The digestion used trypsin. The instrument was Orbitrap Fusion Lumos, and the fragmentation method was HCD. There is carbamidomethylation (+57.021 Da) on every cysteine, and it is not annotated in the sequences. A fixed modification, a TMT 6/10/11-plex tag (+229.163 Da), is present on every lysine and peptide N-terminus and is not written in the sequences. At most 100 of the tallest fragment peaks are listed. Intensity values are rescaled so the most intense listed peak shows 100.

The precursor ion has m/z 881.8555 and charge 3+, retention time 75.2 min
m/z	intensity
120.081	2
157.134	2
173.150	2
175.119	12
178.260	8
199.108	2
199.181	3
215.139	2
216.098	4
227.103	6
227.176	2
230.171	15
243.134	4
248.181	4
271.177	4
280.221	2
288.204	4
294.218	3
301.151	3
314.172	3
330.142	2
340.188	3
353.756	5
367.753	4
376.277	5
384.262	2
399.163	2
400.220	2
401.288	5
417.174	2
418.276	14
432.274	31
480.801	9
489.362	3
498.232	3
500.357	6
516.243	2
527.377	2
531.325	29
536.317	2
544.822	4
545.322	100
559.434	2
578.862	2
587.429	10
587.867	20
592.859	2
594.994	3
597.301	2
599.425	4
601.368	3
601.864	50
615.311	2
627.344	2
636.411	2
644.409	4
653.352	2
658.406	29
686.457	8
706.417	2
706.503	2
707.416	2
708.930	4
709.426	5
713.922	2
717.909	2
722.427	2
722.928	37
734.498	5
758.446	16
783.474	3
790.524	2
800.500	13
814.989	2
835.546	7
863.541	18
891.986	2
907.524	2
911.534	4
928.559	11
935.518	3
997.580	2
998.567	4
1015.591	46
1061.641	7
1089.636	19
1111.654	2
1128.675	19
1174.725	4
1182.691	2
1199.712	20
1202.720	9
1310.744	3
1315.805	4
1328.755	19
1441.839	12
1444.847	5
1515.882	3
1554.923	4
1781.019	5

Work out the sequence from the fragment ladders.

For the precursor at m/z 881.8555 in charge state 3+, the neutral mass is 2642.545 Da.

y ions, from the C-terminus, starting at water plus a proton (19.018):
y1 175.119: +156.101 = R
y2 288.204: +113.085 = L/I
y3 401.288: +113.084 = L/I
y4 500.357: +99.069 = V
y5 599.425: +99.068 = V
y6 686.457: +87.032 = S
y7 800.500: +114.043 = N
y8 928.559: +128.059 = Q
y9 1015.591: +87.032 = S
y10 1128.675: +113.084 = L/I
y11 1199.712: +71.037 = A
y12 1328.755: +129.043 = E
y13 1441.839: +113.084 = L/I
y14 1554.923: +113.084 = L/I
y16 1781.019: +226.096 = a gap that may be E + P (this step gives no order)
Mass difference, last y ion to MH+: 862.53 = an unassigned stretch

The b ladder begins at 1.007 (a proton) and is read from the N-terminus:
b1 587.429: +586.422 = K(+229.16) with the terminal +229.16
b2 734.498: +147.069 = F
b3 863.541: +129.043 = E
b5 1089.636: +226.095 = a gap that may be E + P (this step gives no order)
b6 1202.720: +113.084 = L/I
b7 1315.805: +113.085 = L/I
b8 1444.847: +129.042 = E
b9 1515.882: +71.035 = A

Result: KFE[226.095 Da]LLEALSQNSVVLLR, incomplete where a mass is shown. I and L are not distinguished.

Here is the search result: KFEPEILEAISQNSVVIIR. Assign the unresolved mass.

226.095 Da is PE, whose residues add up to 226.095.
Total: 2642.541 Da calculated, 2642.545 Da from the precursor.

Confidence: 99%
Fragment ions: 545.32 is b5++, 601.86 is b6++, 1015.59 is y9+, 722.93 is b8++, 432.27 is b3++, 658.41 is b7++, 1199.71 is y11+, 1089.64 is b5+, 1328.76 is y12+, 1128.68 is y10+, 863.54 is b3+, 758.45 is b9++, 230.17 is tag ion, 800.50 is y7+, 175.12 is y1+, 1441.84 is y13+, 928.56 is y8+, 587.43 is b1+, 480.80 is b4++, 1202.72 is b6+, 686.46 is y6+, 1061.64 is a5+, 835.55 is a3+, 500.36 is y4+, 227.10 is EP internal, 401.29 is y3+, 1444.85 is b8+, 734.50 is b2+, 1781.02 is y16+, 216.10 is SQ internal, 243.13 is EI internal, 1174.73 is a6+, 599.43 is y5+, 367.75 is b2++, 911.53 is y8-NH3+, 288.20 is y2+, 998.57 is y9-NH3+, 1554.92 is y14+, 271.18 is y2-NH3+, 1315.81 is b7+, 1310.74 is y12-H2O+, 294.22 is b1++, 340.19 is PEI internal, 783.47 is y7-NH3+, 314.17 is LEA internal, 1515.88 is b9+, 199.18 is IL-CO internal, 301.15 is NSV internal, 400.22 is AISQ internal, 713.92 is b8-H2O++, 559.43 is a1+, 227.18 is IL internal, 706.50 is a2+, 536.32 is b5-H2O++, 330.14 is SQN internal, 417.17 is SQNS internal, 997.58 is y9-H2O+, 1111.65 is y10-NH3+, 592.86 is b6-H2O++, 120.08 is Imm-F, 814.99 is b10++, 199.11 is EP-CO internal, 215.14 is EI-CO internal, 1182.69 is y11-NH3+, 384.26 is y3-NH3+, 653.35 is PEILEA internal